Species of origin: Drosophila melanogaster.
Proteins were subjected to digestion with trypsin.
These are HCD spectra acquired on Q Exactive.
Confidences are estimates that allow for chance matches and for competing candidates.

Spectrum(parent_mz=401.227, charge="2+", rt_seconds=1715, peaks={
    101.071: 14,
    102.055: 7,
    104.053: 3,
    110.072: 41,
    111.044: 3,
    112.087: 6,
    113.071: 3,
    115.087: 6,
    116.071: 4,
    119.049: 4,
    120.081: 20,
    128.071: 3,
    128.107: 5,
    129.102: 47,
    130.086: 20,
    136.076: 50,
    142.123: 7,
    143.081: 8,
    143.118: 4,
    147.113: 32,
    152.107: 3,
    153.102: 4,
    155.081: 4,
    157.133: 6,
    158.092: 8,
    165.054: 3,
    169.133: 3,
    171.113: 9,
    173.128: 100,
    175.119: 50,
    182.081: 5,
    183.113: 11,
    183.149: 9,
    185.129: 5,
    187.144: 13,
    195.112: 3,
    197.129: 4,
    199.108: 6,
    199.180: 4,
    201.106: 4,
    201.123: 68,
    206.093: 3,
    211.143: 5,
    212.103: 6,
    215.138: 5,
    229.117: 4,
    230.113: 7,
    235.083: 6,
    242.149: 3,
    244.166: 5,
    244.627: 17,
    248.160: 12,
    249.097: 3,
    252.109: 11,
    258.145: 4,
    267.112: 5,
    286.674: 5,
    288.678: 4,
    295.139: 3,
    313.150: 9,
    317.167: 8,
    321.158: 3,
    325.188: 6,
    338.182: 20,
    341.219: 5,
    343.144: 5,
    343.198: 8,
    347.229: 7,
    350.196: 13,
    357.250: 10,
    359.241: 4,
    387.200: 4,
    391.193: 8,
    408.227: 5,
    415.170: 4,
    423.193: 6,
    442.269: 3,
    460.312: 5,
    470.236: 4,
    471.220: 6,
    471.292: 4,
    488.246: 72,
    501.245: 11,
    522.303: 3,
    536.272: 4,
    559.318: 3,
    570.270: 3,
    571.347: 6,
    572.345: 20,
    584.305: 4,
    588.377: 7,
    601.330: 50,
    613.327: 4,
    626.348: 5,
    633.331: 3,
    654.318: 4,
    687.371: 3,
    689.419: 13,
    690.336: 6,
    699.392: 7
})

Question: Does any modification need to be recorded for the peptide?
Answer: Nope.

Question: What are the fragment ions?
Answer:
mz,ion
175.119,y1 +R
391.193,y3 +TD
488.246,y4 +P
244.627,y4++
601.330,y5 +L
201.123,b2 +TV
158.092,y1-NH3
470.236,y4-H2O
471.220,y4-NH3
584.305,y5-NH3
183.113,b2-H2O
173.128,a2
112.087,immonium R-NH3

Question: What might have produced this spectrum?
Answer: TVLPTDR
Probability correct: 98%

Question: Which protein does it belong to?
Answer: Protein claret segregational (ncd, P20480), residues 20 to 26.

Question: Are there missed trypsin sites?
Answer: The peptide contains none.

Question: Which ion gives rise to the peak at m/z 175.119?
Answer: The ion y1 gives the peak at m/z 175.119; it corresponds to the last residue (R), charge 1+.